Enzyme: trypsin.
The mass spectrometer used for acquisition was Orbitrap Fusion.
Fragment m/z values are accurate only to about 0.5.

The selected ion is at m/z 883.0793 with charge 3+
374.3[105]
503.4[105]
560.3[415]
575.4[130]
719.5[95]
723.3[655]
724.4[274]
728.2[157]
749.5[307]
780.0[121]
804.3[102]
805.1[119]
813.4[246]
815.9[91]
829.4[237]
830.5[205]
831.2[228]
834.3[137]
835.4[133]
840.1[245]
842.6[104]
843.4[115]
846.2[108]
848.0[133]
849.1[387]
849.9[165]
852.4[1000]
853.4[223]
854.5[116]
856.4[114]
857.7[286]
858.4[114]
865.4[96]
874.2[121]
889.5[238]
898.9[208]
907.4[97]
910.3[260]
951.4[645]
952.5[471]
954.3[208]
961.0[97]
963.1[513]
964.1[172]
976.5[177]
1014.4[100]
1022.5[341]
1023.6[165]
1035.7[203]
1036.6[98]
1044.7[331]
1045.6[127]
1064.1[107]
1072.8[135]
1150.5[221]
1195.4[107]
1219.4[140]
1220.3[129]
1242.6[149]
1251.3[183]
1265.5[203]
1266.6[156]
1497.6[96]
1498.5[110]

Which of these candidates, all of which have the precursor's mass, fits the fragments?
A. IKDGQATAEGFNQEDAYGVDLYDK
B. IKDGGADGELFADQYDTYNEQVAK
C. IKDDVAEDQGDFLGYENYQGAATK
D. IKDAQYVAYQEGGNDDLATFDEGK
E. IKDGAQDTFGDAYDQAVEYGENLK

Candidate E: IKDGAQDTFGDAYDQAVEYGENLK.

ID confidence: 99%
Peak identities: 374.3 y3, 503.4 y4, 560.3 y5, 723.3 y6, 852.4 y7, 951.4 y8, 1022.5 y9, 1150.5 y10, 1265.5 y11, 728.2 b7, 829.4 b8, 976.5 b9, 1219.4 b12, 1497.6 b14, 749.5 b14^2, 813.4 b15^2, 849.1 b16^2, 898.9 b17^2, 963.1 b18^2, 1044.7 b19^2, 1251.3 b23^2, 834.3 y7-H2O, 804.3 b15-H2O^2, 889.5 b17-H2O^2, 1064.1 b20-H2O^2, 724.4 y6+i, 853.4 y7+i, 952.5 y8+i, 1023.6 y9+i, 1220.3 b12+i, 1266.6 y11+i, 1498.5 b14+i